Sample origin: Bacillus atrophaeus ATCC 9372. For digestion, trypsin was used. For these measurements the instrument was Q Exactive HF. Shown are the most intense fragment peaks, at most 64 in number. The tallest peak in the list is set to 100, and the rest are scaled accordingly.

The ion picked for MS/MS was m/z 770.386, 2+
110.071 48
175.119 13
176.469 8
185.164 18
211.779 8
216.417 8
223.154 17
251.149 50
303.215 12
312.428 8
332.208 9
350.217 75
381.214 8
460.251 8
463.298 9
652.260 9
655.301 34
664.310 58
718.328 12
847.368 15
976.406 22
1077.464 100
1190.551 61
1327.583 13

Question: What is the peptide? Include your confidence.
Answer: VIHLTEEEEEGVR (confidence 0.99)

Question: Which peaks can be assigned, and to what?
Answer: 175.119 [y1], 460.251 [y4], 718.328 [y6], 847.368 [y7], 976.406 [y8], 1077.464 [y9], 1190.551 [y10], 1327.583 [y11], 664.310 [y11^2], 350.217 [b3], 463.298 [b4], 655.301 [y11-H2O^2], 332.208 [b3-H2O], 185.164 [a2], 223.154 [int(IH-CO)], 251.149 [int(IH)], 110.071 [immonium H]

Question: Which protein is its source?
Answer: L-lysine 2,3-aminomutase (BATR1942_08565, A0ABM5LXL8), residues 46 to 58.

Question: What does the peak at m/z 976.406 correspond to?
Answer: The peak at m/z 976.406 is y8: the last 8 residues (EEEEEGVR), charge 1+.

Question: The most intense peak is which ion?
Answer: You are looking at y9 at m/z 1077.464, which corresponds to the last 9 residues (TEEEEEGVR), charge 1+.

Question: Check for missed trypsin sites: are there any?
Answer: There are none.